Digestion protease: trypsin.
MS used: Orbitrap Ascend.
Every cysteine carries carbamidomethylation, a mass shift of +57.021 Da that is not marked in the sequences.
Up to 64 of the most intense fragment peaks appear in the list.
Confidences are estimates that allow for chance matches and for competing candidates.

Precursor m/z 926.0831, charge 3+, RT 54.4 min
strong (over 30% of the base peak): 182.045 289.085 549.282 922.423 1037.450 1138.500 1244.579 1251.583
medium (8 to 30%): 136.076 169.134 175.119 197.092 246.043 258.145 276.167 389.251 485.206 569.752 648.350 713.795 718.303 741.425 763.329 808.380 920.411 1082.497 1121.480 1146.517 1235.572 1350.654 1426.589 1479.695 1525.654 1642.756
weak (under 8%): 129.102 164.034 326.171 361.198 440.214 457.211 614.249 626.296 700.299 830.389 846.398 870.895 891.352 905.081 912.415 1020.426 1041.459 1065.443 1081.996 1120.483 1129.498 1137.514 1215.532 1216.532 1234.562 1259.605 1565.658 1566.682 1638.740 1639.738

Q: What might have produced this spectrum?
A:
1. (+26)-DM(ox)PVENYDKYEVLTDNCVCITR: fairly high

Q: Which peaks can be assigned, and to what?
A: 136.076 (Imm-Y), 175.119 (y_1), 276.167 (y_2), 289.085 (b_2), 326.171 (int PVE), 389.251 (y_3), 440.214 (int PVEN), 457.211 (a_4), 485.206 (b_4), 549.282 (y_4), 569.752 (y_9^2), 614.249 (b_5), 626.296 (y_10^2), 648.350 (y_5), 713.795 (b_11^2), 718.303 (int PVENYD), 763.329 (b_12^2), 808.380 (y_6), 891.352 (b_7), 920.411 (p-NH3^3), 922.423 (y_7), 1020.426 (y_8-NH3), 1037.450 (y_8), 1081.996 (y_17^2), 1082.497 (y_17^2 iso1), 1120.483 (y_9-H2O), 1121.480 (y_9-NH3), 1137.514 (y_18-H2O^2), 1138.500 (y_9), 1146.517 (y_18^2), 1234.562 (y_10-NH3), 1235.572 (y_20-H2O^2), 1244.579 (y_20^2), 1251.583 (y_10), 1350.654 (y_11), 1426.589 (b_11), 1479.695 (y_12), 1525.654 (b_12), 1638.740 (b_13), 1639.738 (b_13 iso1), 1642.756 (y_13)